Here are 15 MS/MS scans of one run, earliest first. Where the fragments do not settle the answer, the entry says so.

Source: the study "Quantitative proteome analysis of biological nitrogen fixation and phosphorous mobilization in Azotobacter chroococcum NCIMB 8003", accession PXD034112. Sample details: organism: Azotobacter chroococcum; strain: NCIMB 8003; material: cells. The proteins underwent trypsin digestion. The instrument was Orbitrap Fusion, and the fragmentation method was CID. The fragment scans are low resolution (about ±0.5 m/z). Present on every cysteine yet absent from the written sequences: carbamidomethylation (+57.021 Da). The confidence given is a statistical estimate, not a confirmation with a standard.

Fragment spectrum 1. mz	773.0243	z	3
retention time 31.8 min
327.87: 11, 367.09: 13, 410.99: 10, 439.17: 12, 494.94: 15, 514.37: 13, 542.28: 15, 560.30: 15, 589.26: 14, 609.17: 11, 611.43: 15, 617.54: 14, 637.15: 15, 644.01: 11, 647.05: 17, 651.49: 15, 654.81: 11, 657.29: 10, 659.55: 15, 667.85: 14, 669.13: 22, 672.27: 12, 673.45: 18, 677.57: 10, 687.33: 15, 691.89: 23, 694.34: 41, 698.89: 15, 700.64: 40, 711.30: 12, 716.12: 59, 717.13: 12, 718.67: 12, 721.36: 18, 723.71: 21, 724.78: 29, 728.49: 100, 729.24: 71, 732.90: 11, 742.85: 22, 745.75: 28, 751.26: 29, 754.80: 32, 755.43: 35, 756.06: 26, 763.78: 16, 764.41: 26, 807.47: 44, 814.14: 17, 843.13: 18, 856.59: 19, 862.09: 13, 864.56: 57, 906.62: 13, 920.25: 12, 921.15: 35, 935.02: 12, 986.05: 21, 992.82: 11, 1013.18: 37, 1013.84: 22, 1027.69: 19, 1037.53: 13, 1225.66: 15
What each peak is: 514.37: y5, 542.28: y10²⁺, 589.26: b6, 611.43: y6, 617.54: b12²⁺, 728.49: y13²⁺, 729.24: y21³⁺, 807.47: y15²⁺, 864.56: y16²⁺, 921.15: y17²⁺
What it could be:
#1 MSQAGNNGTPQFM[+15.9949]STHPAPGNR at M+1 | 80%

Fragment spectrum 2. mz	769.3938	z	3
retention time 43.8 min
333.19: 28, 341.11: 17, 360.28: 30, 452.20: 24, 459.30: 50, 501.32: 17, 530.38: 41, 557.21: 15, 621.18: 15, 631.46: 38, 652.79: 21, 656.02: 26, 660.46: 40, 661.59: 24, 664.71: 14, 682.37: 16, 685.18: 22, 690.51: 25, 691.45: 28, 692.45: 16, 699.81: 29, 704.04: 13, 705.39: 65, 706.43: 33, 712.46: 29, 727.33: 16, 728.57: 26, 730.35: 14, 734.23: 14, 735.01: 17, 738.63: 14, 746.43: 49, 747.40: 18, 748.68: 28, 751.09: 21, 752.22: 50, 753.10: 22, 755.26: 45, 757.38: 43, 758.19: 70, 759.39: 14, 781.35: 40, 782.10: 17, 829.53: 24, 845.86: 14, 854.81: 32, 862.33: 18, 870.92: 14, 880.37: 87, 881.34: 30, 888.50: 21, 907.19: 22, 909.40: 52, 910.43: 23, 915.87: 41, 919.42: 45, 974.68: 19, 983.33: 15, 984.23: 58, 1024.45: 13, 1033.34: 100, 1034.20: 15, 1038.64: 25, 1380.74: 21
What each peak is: -
What it could be: none found

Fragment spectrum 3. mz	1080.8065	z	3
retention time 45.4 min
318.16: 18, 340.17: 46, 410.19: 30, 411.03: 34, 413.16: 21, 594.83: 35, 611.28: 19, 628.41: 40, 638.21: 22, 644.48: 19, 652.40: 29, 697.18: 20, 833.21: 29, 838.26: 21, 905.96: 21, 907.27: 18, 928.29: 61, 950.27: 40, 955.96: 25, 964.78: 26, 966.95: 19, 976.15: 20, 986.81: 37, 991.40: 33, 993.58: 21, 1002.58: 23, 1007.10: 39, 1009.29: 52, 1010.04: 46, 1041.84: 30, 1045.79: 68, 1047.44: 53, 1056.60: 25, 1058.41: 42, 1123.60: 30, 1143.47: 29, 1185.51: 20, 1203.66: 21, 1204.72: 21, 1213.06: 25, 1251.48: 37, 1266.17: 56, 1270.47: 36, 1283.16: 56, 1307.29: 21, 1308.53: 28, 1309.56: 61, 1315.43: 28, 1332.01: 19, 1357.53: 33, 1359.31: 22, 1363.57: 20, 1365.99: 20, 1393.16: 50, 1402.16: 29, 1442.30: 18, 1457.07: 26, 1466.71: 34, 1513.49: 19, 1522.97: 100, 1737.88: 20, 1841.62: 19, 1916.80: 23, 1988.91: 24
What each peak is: 318.16: y3, 594.83: y10²⁺, 611.28: y5-NH3, 628.41: y5, 950.27: y8, 1047.44: y27³⁺, 1056.60: b10, 1185.51: b11, 1308.53: y22²⁺, 1365.99: y23²⁺, 1457.07: y25-NH3²⁺ or y25-H2O²⁺
What it could be:
#1 VPLEANSTEDEQDCFSDNTHNAHFYNGK at M+1 | 55%
#2 VPLEANSTEDEQDCFSDN[+0.9840]THNAHFYNGK | 30%
The extra dalton could be deamidation or an isotope peak.

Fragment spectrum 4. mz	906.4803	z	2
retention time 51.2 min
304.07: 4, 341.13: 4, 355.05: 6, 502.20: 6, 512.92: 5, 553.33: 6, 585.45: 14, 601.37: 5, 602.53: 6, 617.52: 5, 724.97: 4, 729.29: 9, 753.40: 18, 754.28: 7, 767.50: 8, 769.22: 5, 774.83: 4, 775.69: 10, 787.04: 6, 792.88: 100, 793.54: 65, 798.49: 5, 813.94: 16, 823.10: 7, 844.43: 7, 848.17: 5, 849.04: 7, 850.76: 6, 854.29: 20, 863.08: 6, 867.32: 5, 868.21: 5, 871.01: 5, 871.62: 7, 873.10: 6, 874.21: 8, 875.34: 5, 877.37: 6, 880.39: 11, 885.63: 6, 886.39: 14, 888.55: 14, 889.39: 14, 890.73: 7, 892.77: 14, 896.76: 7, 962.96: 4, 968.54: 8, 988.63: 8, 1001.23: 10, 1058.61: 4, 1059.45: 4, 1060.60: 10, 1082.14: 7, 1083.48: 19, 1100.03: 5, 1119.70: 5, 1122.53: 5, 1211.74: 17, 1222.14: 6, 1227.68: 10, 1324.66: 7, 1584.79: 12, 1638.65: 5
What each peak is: 304.07: y2, 585.45: y5, 601.37: b5, 729.29: b6, 753.40: y7, 754.28: y7 isotope, 792.88: y14²⁺, 844.43: b7, 854.29: y8, 968.54: y9, 1059.45: b9, 1083.48: y10, 1211.74: y11, 1227.68: b11, 1584.79: y14
What it could be:
#1 VQPYLQN[+0.9840]NTPAPAIER | 95%

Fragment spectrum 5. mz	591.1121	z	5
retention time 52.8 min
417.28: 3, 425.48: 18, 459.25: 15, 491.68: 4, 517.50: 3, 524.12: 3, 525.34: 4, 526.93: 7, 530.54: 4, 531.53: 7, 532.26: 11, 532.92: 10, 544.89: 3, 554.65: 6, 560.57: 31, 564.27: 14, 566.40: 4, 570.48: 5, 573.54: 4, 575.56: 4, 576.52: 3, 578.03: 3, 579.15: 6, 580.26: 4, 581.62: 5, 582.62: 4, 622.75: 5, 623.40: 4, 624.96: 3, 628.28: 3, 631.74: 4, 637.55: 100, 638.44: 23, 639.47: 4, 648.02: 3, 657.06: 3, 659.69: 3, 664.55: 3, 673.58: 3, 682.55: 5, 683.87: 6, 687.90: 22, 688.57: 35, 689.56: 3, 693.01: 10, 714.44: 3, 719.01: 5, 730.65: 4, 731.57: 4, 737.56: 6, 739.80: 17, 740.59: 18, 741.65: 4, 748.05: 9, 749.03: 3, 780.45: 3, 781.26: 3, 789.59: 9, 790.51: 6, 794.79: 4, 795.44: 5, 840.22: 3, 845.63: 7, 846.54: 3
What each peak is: 532.26: y9²⁺ or b10²⁺, 564.27: y15³⁺, 637.55: y11²⁺, 687.90: y12²⁺, 714.44: y6, 739.80: b14²⁺, 789.59: b15²⁺
What it could be:
#1 ALNACGYKIASITDVTPIPHN[+0.9840]GCRPPK | 80%

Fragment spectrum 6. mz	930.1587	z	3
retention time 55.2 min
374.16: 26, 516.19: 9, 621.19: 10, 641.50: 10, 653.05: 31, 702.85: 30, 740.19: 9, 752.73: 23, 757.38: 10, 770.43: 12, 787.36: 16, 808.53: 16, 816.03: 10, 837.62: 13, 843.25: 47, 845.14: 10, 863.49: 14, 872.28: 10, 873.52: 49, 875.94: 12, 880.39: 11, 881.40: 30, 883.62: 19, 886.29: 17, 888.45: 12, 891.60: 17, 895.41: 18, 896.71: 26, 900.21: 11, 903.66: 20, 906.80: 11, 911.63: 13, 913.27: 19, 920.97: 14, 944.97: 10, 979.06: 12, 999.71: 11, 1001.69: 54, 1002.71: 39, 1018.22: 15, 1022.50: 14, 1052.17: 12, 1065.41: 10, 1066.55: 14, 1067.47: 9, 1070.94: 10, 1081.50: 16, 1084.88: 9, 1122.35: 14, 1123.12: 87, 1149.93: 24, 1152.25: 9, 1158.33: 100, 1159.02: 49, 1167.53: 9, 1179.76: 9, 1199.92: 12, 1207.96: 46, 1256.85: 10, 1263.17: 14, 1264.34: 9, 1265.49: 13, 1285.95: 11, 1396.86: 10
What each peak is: 374.16: b3, 653.05: y12²⁺, 757.38: y8, 808.53: y15²⁺, 816.03: b15²⁺, 843.25: y24³⁺, 872.28: y9, 880.39: b16²⁺, 1001.69: y19²⁺, 1065.41: y20²⁺, 1158.33: y22²⁺, 1207.96: y23²⁺
What it could be:
#1 FILVANQNSNAIVVM[+15.9949]ERDPATGQAGR at M+1 | 80%

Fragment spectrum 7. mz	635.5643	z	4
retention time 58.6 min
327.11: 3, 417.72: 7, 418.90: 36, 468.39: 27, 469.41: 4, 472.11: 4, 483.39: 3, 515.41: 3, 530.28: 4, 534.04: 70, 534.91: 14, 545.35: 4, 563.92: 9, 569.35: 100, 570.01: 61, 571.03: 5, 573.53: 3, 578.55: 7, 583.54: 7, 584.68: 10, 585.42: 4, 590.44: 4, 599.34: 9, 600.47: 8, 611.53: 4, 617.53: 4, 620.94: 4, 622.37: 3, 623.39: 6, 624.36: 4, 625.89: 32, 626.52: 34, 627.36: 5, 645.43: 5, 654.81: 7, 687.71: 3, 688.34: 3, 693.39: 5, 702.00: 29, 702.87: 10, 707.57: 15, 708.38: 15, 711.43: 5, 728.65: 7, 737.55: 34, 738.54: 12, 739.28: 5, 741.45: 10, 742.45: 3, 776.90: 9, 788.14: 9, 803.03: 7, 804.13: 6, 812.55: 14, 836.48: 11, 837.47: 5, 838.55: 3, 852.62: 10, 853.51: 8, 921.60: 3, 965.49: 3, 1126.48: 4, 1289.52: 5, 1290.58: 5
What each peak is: 418.90: y8²⁺, 468.39: y9²⁺, 515.41: y5, 534.04: y10²⁺, 545.35: b5, 563.92: b9²⁺, 569.35: y11²⁺, 625.89: y12²⁺, 645.43: b10²⁺, 702.00: b11²⁺, 707.57: y13²⁺, 708.38: b6, 737.55: b12²⁺, 739.28: y7, 803.03: b13²⁺, 836.48: y8, 852.62: b14²⁺, 1126.48: b9, 1289.52: b10, 1290.58: b10 isotope
What it could be:
#1 KSVDDYQ[+0.9840]ECYLAMVPSHAVVAR | 98%

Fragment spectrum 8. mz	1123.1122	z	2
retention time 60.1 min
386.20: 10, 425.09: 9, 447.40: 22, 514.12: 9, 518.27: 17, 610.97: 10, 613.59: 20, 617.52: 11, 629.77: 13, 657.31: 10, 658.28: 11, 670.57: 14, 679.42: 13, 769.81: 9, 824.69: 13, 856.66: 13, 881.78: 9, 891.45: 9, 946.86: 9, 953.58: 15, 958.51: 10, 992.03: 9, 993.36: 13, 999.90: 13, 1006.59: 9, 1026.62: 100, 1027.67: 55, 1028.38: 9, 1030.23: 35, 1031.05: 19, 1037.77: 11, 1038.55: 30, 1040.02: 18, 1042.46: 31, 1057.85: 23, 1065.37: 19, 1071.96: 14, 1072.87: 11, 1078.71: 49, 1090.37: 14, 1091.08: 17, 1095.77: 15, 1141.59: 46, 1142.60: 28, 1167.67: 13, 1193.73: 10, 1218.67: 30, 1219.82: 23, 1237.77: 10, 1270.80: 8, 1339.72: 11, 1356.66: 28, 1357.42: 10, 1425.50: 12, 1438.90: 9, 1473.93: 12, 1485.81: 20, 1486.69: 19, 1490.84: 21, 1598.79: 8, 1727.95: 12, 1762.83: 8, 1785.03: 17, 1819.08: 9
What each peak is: 518.27: y5, 958.51: b9-NH3, 1026.62: y10, 1027.67: y10 isotope, 1141.59: y11, 1142.60: y11 isotope, 1218.67: b11, 1219.82: b11 isotope, 1339.72: y13-NH3, 1356.66: y13, 1485.81: y14, 1486.69: y14 isotope, 1598.79: y15
What it could be:
#1 FITVANIESKDPAQIVAGNEK at M+1 | 85%
#2 FITVAN[+0.9840]IESKDPAQIVAGNEK | 10%
The extra dalton could be deamidation or an isotope peak.

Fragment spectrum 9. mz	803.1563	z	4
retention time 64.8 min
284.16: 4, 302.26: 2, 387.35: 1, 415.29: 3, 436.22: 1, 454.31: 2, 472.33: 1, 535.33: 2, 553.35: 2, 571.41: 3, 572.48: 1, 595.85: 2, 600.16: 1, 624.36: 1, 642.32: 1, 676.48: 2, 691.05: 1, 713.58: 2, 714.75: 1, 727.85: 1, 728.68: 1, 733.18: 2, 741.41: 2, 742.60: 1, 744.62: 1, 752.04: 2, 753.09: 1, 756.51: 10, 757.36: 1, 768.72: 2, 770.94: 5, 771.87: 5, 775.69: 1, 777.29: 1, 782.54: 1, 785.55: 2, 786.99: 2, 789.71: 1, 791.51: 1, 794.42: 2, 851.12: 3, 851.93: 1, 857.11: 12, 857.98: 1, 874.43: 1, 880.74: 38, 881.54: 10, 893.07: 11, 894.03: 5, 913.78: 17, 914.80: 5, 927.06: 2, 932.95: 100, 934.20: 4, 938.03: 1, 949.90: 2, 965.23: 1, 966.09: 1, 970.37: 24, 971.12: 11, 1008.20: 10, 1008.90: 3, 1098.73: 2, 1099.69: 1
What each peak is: 284.16: b3-H2O, 302.26: b3, 415.29: b4, 454.31: b5-H2O, 571.41: b6, 572.48: b6 isotope, 595.85: y15³⁺, 770.94: y13²⁺, 857.11: y22³⁺, 880.74: y23³⁺, 893.07: y15²⁺, 913.78: y24³⁺, 970.37: y26³⁺, 971.12: b18-H2O²⁺, 1008.20: y27³⁺
What it could be:
#1 STLLGVAQEN[+0.9840]GIKIPFECQDGKCGSCLVK | 80%
#2 STLLGVAQ[+0.9840]ENGIKIPFECQDGKCGSCLVK | 5%
The site of the modification is ambiguous.

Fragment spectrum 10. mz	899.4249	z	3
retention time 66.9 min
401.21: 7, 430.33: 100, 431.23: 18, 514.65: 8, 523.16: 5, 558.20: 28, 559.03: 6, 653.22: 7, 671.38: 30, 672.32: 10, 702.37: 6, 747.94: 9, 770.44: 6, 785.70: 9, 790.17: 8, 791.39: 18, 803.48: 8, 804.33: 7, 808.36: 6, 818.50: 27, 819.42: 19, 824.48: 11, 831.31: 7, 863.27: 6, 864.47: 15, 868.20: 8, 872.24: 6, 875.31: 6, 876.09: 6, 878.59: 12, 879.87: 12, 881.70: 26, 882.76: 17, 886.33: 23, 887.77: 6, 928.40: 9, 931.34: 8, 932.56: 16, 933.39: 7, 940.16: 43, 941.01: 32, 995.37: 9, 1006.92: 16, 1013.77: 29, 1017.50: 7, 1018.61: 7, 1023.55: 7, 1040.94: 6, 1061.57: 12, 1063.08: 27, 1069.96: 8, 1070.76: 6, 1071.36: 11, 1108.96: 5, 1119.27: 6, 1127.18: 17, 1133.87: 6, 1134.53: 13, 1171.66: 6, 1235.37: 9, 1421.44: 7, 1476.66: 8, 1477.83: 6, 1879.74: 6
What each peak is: -
What it could be: no confident match

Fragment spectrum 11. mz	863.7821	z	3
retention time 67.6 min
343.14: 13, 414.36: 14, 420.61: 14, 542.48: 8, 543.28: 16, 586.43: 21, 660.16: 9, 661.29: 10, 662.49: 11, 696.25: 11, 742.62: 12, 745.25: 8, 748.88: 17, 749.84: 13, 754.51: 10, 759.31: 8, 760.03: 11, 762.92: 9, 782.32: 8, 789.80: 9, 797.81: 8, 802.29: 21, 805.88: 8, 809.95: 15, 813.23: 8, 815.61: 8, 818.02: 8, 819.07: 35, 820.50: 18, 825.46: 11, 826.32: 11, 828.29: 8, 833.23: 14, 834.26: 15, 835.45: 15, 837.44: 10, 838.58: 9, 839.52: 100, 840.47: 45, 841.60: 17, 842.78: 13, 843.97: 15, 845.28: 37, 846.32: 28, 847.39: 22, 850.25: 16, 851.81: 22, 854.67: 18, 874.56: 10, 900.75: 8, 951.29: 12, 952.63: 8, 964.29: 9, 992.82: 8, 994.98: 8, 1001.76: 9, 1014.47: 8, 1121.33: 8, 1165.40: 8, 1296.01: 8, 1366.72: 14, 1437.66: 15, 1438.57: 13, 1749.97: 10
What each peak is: 586.43: y5, 742.62: y7, 745.25: b14-H2O²⁺, 754.51: b14²⁺, 809.95: b15-H2O²⁺, 819.07: b15²⁺, 828.29: b8, 839.52: y8, 840.47: y8 isotope, 952.63: y9 or b18²⁺, 992.82: b19-H2O²⁺, 1749.97: b16
What it could be:
#1 LSADDIRGESAYNDELPGVVQALR at M+1 | 85%

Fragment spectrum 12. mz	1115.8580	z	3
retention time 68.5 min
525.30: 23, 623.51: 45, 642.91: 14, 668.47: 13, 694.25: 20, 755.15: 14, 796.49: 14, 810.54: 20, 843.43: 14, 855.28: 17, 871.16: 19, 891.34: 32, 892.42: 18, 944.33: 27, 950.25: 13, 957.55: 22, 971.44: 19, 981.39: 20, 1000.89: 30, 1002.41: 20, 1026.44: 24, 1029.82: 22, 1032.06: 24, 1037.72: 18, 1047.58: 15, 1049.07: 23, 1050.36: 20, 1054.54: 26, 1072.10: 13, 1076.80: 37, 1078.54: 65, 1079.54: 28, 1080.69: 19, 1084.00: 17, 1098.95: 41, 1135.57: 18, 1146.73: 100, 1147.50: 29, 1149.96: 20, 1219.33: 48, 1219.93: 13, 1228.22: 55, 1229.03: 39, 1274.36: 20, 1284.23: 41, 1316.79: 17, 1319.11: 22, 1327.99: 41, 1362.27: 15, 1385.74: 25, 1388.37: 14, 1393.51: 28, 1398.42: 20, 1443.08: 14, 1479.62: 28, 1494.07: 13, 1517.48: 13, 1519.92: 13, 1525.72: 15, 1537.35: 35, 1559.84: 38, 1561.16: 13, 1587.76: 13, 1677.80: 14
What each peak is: -
What it could be: none found

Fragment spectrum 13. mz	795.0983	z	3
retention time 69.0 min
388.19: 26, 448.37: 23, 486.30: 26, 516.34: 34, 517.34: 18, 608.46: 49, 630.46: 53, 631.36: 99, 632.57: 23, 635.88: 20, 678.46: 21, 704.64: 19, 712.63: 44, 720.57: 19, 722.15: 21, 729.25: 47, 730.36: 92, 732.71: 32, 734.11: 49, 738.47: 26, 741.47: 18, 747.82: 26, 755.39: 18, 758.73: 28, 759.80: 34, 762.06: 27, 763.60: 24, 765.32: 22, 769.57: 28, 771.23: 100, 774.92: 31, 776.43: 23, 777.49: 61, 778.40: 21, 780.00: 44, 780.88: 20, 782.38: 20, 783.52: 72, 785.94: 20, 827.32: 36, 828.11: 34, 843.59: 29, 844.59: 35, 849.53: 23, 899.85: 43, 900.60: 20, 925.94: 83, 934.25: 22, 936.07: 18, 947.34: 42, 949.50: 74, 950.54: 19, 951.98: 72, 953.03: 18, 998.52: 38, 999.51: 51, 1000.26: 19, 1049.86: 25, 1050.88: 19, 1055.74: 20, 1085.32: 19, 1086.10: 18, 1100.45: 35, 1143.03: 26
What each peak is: 388.19: y3, 486.30: b5, 516.34: y4, 631.36: y5, 729.25: y13²⁺, 730.36: y6, 762.06: b15-H2O²⁺ or y21³⁺, 771.23: b15²⁺, 827.32: b16²⁺, 843.59: y7, 849.53: y15²⁺, 899.85: y16²⁺, 949.50: y17²⁺, 998.52: b10 or b19²⁺, 999.51: y18²⁺, 1055.74: b20²⁺, 1085.32: y20²⁺, 1143.03: y21²⁺
What it could be:
#1 VDGDVVTLQALKDADLVN[+0.9840]QNVR | 55%
#2 VDGDVVTLQALKDADLVNQ[+0.9840]NVR | 20%
#3 VDGDVVTLQALKDADLVNQN[+0.9840]VR | 15%
#4 VDGDVVTLQ[+0.9840]ALKDADLVNQNVR | 5%
The site of the modification is ambiguous.

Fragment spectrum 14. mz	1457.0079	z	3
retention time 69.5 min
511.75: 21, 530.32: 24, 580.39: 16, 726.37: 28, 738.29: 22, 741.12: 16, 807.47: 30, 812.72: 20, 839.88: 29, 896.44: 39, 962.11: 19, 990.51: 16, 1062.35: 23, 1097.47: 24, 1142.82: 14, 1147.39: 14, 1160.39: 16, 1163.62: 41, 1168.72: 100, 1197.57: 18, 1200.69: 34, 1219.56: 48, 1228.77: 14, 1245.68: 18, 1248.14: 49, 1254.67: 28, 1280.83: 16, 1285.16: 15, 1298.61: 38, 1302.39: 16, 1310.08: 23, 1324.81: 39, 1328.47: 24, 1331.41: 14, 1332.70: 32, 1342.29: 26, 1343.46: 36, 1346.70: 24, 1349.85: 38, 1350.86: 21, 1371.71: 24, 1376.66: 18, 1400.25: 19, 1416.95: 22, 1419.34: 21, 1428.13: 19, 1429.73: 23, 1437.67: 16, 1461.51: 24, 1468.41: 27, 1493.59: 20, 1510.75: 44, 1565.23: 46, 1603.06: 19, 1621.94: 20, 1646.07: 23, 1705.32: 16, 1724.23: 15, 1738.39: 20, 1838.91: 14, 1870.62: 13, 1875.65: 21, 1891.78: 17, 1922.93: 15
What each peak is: 580.39: b5, 738.29: y6, 896.44: y8, 962.11: y18²⁺, 1163.62: b10, 1168.72: y22²⁺, 1197.57: y11, 1298.61: y12, 1324.81: b23²⁺, 1332.70: b12-NH3, 1349.85: b12, 1350.86: b12 isotope, 1429.73: b25-H2O²⁺, 1922.93: y18
What it could be:
#1 EESYADIKNLADFMNQYPQTSTTVEGHTDSVGTDAYNQK at M+1 | 45%
#2 EESYADIKNLADFMN[+0.9840]QYPQTSTTVEGHTDSVGTDAYNQK | 25%
#3 EESYADIKNLADFMNQ[+0.9840]YPQTSTTVEGHTDSVGTDAYNQK | 15%
#4 EESYADIKNLADFMNQYPQ[+0.9840]TSTTVEGHTDSVGTDAYNQK | 5%

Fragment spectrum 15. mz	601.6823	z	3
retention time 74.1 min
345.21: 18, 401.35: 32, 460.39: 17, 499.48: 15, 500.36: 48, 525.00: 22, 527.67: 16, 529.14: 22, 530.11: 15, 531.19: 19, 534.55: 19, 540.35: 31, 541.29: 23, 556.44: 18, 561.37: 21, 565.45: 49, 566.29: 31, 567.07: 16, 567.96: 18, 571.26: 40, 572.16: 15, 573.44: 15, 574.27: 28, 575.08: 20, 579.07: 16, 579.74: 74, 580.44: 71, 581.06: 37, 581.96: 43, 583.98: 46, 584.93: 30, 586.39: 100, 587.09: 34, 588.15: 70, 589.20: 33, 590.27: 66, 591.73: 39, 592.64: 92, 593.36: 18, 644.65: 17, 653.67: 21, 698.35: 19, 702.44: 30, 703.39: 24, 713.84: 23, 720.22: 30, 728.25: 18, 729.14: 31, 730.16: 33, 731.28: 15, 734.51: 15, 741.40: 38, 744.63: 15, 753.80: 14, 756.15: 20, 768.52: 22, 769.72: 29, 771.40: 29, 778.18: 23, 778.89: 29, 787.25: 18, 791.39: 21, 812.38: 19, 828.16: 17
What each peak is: 345.21: y3, 401.35: b7²⁺, 460.39: y4, 565.45: y10²⁺, 729.14: y13²⁺, 791.39: y7, 828.16: y15²⁺
What it could be:
#1 M[+15.9949]VVTLIKPIAMEDGLR at M+1 | 90%